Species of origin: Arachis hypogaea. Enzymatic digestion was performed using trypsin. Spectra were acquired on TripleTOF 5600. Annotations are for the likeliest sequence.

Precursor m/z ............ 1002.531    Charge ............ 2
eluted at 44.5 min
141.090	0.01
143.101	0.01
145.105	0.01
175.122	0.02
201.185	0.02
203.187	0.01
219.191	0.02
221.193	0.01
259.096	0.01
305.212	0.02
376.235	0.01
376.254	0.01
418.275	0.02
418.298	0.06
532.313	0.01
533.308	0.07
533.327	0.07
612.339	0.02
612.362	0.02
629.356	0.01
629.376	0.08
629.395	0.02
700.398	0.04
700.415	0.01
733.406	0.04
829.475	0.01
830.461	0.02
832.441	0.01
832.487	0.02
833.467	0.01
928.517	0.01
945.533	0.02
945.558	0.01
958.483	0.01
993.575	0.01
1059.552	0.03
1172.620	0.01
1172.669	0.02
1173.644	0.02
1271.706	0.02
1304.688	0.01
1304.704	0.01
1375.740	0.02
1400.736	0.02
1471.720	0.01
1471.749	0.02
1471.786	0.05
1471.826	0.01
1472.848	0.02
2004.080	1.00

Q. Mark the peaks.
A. y1 +R 175.12, y4 +PLF 532.31, y5 +P 629.38, y6 +A 700.42, y7 +E 829.48, y8 +E 958.48, y9 +T 1059.55, y10 +L 1172.62, y11 +V 1271.71, y12 +E 1400.74, y13 +A 1471.79, b1 +[iTRAQ8plex]-L 418.30, b2 +D 533.33, b4 +AE 733.41, b5 +V 832.49, b6 +L 945.56, b9 +TEE 1304.69, b10 +A 1375.74, y5-NH3 612.36, p-H2O²⁺ 993.58, p 2004.08, cleaved tag 305.21

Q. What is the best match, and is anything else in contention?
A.
- [iTRAQ8plex]-LDAEVLTEEAPPLFR 99%

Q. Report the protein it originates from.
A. Nuclear cap-binding protein subunit 1 (Ahy_A06g029507, A0A445CTD5), residues 849 to 863 (not unique: other genes encoding it, 1).

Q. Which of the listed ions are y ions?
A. y1, y4, y5, y6, y7, y8, y9, y10, y11, y12 and y13.

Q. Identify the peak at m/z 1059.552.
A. The signal at m/z 1059.552 corresponds to y9, namely the last 9 residues (TEEAPPLFR), charge 1+.

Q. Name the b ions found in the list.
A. b1, b2, b4, b5, b6, b9 and b10.